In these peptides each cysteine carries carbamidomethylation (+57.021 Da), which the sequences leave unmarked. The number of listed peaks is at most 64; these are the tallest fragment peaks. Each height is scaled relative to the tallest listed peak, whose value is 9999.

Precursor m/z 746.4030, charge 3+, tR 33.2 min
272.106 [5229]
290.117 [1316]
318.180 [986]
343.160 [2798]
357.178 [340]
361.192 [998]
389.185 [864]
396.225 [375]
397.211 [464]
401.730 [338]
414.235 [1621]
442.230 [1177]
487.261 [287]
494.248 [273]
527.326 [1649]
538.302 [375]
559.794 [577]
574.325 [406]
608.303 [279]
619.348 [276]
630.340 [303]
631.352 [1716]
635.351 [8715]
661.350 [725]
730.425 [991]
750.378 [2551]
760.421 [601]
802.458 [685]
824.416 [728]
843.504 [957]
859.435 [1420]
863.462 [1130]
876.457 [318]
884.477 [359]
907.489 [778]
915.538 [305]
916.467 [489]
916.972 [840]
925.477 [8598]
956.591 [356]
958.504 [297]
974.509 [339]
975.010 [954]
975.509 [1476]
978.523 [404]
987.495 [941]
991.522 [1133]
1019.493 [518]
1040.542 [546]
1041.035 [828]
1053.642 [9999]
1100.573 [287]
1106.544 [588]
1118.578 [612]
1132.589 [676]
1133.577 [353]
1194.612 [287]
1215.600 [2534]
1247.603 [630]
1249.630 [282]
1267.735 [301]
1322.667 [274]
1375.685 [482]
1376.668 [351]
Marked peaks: 574.325 = y(6); 661.350 = y(7) +S; 760.421 = y(8) +V; 907.489 = y(9) +F; 978.523 = y(10) +A; 1194.612 = y(12) +DT; 1322.667 = y(14) +GA; 991.522 = y(20)++; 527.326 = b(5); 802.458 = b(7) +FQ; 401.730 = b(7)++; 915.538 = b(8) +L; 630.340 = b(12)++; 975.010 = b(19)++; 975.509 = b(19)++ M+1
Proposed peptides:
1. VRGTIFQLGADTAFVSVEGAAK: probable
Calculated monoisotopic mass: 2236.1852 Da | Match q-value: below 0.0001 | From protein: Ribosomal protein S1 family protein (MXAN_3559, Q1D6H1) | Protein positions: 78-99 | Species: Myxococcus xanthus | Observed mass: 2236.187 Da | Order not shown by the fragments: V1-R2, G3-I5, F6-Q7, G9-A10, D11-T12, V17-G19, A20-K22

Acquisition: The sample was sourced from Myxococcus xanthus DK 1622. Conditions of this sample: strain: DK1622 background; material: cells. The proteins underwent trypsin digestion. Fragmentation was carried out by HCD, with Orbitrap Exploris 480 as the instrument.